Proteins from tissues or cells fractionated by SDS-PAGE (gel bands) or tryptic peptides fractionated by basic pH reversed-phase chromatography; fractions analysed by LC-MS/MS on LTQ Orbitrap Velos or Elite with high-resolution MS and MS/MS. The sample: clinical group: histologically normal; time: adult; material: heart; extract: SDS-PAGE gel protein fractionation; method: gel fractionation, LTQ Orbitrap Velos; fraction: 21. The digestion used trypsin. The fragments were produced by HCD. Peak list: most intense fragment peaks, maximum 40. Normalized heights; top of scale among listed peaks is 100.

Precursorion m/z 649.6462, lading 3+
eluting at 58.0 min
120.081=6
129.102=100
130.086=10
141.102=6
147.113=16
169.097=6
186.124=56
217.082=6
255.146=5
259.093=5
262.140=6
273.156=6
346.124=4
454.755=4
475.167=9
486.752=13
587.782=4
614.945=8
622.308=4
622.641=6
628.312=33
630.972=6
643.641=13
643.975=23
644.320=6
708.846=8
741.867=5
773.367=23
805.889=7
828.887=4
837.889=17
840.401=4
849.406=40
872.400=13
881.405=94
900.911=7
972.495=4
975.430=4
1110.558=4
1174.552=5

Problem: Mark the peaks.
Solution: 120.081 = immonium F, 129.102 = y1-H2O, 130.086 = y1-NH3, 147.113 = y1, 169.097 = b2-NH3, 186.124 = b2, 217.082 = internal-SE, 255.146 = b3-H2O, 259.093 = internal-EE, 262.140 = y2, 273.156 = b3, 346.124 = internal-SEE, 454.755 = y7-CH4SO^2, 475.167 = internal-SEEE, 486.752 = y7^2, 587.782 = y9^2, 628.312 = prec-CH4SO^3, 643.641 = prec-H2O^3, 643.975 = prec-NH3^3, 644.320 = y10^2, 708.846 = y11^2, 773.367 = b7, 805.889 = y13-CH4SO^2, 828.887 = y13-H2O^2, 837.889 = y13^2, 849.406 = y14-CH4SO^2, 872.400 = y14-H2O^2, 881.405 = y14^2, 900.911 = b15^2, 972.495 = y7, 975.430 = b9, 1110.558 = y9-CH4SO, 1174.552 = y9

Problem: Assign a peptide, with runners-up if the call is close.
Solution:
#1 GKSEEELSDLFRM[Oxidation]FDK: confident, 99%

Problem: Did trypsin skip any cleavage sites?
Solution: Missed cleavage count: 2; located after K2 and R12.

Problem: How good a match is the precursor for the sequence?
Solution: The calculated m/z equals 649.6437; accordingly, the error equals +3.9 ppm.

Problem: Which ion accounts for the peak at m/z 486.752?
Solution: m/z 486.752 is due to y7^2, that is, the last 7 residues (LFRMFDK), charge 2+.

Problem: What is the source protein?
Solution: Troponin C, slow skeletal and cardiac muscles (TNNC1, P63316), residues 91 to 106.